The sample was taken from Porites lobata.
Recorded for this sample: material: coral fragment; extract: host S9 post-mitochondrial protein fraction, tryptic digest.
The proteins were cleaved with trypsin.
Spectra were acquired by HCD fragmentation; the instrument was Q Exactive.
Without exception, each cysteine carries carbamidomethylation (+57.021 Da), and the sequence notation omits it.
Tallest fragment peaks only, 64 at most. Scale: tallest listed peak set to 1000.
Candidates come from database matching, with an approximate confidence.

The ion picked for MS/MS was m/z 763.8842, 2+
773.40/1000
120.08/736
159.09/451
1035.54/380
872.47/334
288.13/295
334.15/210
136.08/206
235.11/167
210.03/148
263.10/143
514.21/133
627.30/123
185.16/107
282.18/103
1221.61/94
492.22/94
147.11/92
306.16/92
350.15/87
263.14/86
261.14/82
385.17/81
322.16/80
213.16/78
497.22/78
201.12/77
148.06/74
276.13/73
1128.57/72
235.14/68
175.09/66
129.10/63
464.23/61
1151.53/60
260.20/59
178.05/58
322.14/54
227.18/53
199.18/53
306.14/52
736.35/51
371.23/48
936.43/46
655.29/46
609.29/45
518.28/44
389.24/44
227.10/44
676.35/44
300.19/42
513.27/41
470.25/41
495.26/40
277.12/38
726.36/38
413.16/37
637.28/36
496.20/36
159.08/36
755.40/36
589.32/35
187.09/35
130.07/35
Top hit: GTFWYVPSAEELK
Probability: 90%
PTMs: none; Mass error: +5.6 ppm; Backbone bonds with an ion: 11 of 12; Protein match: Uncharacterized protein (PLOB_00034785, A0ABN8P1V8); Species: Porites lobata; Order not shown by the fragments: G1-T2
Fragment matches: 147.11 y1+, 260.20 y2+, 389.24 y3+, 518.28 y4+, 589.32 y5+, 676.35 y6+, 773.40 y7+, 872.47 y8+, 1035.54 y9+, 1221.61 y10+, 159.08 b2+, 306.14 b3+, 492.22 b4+, 655.29 b5+, 129.10 y1-H2O+, 371.23 y3-H2O+, 755.40 y7-H2O+, 726.36 y12-H2O++, 288.13 b3-H2O+, 637.28 b5-H2O+, 736.35 b6-H2O+, 464.23 a4+, 627.30 a5+, 235.14 internal YV-CO, 263.14 internal YV, 306.16 internal FW-CO, 322.16 internal WY-CO, 334.15 internal FW, 350.15 internal WY, 385.17 internal PSAE, 497.22 internal FWY, 514.21 internal PSAEE, 120.08 imm F, 136.08 imm Y, 159.09 imm W